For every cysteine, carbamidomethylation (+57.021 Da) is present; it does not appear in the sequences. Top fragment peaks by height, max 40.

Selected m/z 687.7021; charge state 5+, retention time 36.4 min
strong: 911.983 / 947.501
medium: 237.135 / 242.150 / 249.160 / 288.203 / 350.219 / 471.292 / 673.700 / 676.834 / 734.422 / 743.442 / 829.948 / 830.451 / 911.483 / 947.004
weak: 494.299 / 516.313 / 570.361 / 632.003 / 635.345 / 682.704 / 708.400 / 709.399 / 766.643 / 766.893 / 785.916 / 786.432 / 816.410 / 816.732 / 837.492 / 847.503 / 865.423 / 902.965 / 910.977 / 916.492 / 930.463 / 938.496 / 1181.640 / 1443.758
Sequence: no peptide assigned
Neutral mass: 3433.474 Da

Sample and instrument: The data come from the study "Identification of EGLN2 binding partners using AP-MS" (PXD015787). Organism(s): Homo sapiens. The sample: material: cell lysate GST pull-down; extract: GST affinity purification, tryptic peptides. The proteins were cleaved with trypsin. Setup: Q Exactive, HCD.